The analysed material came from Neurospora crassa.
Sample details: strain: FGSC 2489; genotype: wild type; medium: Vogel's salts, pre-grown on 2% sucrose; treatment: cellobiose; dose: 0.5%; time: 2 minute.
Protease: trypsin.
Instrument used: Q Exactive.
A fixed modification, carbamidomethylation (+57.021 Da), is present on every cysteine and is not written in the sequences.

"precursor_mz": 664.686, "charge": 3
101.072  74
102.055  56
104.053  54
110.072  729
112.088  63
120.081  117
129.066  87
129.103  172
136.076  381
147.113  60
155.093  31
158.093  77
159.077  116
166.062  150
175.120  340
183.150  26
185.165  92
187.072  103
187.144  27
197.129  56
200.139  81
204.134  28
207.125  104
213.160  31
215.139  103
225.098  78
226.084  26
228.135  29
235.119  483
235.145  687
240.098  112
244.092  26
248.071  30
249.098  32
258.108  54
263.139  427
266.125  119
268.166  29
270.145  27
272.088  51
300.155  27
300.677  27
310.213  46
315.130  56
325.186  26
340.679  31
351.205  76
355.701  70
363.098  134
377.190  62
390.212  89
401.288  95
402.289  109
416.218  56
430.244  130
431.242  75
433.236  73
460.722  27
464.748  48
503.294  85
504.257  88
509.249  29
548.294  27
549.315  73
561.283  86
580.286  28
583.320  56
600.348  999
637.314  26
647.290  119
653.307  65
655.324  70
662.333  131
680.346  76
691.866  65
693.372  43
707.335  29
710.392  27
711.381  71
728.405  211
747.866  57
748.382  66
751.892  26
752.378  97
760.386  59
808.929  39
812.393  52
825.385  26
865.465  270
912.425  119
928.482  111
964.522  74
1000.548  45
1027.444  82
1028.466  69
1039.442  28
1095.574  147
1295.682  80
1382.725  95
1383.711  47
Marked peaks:
175.120,y1
390.212,y4
503.294,y5
600.348,y6
300.677,y6(2+)
728.405,y7
865.465,y8
433.236,y8(2+)
964.522,y9
1095.574,y10
548.294,y10(2+)
1295.682,y12
1382.725,y13
691.866,y13(2+)
760.386,y14(2+)
808.929,y15(2+)
263.139,b2
158.093,y1-NH3
583.320,y6-NH3
710.392,y7-H2O
711.381,y7-NH3
355.701,y7-H2O(2+)
235.145,a2
159.077,int GT
185.165,int VL-CO
207.125,int PH-CO
213.160,int VL
225.098,int HS
228.135,int LGG
235.119,int PH
266.125,int HQ
268.166,int PLG
310.213,int VLP
325.186,int PLGG
653.307,int PHSTVM
101.072,imm Q
104.053,imm M
110.072,imm H
112.088,imm R-NH3
136.076,imm Y
Best candidate: YVLPHSTVMVHQPLGGTR
Estimated probability: 99%
Alternatives: none in contention
Formula: C89H142N26O24S
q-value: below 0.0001
Protein match: ATP-dependent Clp protease proteolytic subunit (NCU04578, Q1K659)
Location: 152-169
Residues whose order the peaks leave open: Y1-V2, T7-V8, G15-T17